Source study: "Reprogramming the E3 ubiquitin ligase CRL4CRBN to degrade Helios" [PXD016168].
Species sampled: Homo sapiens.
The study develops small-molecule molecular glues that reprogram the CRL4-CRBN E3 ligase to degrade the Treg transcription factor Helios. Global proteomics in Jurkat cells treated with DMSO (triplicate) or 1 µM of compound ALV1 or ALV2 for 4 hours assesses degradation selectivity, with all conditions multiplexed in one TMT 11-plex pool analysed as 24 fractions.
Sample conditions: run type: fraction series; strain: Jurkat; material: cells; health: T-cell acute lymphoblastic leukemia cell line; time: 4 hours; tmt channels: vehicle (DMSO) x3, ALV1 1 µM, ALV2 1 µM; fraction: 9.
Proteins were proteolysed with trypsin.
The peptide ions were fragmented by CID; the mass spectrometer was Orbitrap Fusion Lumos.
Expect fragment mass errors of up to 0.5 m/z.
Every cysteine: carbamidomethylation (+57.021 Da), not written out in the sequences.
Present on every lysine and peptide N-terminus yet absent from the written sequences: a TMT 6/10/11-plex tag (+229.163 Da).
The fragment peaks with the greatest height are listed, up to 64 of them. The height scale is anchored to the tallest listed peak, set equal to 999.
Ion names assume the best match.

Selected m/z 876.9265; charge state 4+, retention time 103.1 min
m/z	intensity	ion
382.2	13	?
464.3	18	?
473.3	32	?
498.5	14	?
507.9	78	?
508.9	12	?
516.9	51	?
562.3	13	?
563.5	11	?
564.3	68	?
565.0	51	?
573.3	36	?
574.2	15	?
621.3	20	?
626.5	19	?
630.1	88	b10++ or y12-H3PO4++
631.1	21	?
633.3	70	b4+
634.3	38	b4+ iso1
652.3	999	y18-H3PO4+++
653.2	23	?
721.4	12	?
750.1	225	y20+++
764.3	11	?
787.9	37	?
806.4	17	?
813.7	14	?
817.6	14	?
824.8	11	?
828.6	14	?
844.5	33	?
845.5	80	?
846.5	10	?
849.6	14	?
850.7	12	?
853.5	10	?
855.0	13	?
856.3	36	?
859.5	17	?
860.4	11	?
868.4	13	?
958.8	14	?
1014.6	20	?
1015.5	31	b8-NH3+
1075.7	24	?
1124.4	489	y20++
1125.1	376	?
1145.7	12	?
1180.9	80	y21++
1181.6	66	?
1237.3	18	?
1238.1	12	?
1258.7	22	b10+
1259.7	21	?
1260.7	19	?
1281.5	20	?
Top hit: M[+15.9949]GQAPSQSLLPPAQDQPRSPVPSAFS[+79.9663]DQSR
Confidence: 0.30
Other candidates: M[+15.9949]GQAPSQSLLPPAQDQPRSPVPSAFSDQS[+79.9663]R [0.20]; M[+15.9949]GQAPSQSLLPPAQDQPRS[+79.9663]PVPSAFSDQSR [0.20]; M[+15.9949]GQAPSQSLLPPAQDQPRSPVPS[+79.9663]AFSDQSR [0.10]
Protein match: Serine/arginine repetitive matrix protein 2 (SRRM2, Q9UQ35); Protein positions: 2431-2460